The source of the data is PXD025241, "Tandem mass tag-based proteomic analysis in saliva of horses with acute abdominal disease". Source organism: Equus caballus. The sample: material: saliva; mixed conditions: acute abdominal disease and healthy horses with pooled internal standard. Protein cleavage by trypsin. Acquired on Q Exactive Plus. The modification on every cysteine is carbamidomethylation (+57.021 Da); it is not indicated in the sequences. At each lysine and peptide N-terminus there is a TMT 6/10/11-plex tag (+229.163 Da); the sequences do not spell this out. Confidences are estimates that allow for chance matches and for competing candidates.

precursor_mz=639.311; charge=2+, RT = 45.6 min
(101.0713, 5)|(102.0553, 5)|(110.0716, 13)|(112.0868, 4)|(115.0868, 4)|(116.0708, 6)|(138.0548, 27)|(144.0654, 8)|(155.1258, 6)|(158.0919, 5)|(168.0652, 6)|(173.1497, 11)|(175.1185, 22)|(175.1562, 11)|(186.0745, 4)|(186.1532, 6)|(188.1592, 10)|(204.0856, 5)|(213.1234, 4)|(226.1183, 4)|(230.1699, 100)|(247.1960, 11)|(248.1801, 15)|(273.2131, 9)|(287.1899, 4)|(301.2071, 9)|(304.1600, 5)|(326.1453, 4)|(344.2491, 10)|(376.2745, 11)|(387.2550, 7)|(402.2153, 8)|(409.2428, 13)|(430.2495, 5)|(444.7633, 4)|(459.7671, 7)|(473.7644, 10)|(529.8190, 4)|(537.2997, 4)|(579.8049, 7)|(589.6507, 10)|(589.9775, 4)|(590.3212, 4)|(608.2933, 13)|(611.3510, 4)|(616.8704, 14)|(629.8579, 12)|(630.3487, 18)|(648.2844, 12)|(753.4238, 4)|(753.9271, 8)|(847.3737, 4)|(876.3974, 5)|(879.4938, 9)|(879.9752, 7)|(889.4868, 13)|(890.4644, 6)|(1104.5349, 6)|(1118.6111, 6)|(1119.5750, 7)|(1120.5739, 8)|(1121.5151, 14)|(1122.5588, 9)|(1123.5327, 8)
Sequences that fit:
#1 GDLDCGAGQR - moderate, 70%
Measured neutral mass: 1276.607 Da
Interpreted peaks:
175.1185	y1
648.2844	y6
876.3974	y8
287.1899	b1
402.2153	b2
847.3737	b6
158.0919	y1-NH3
101.0713	imm Q
112.0868	imm R-NH3
230.1699	intact tag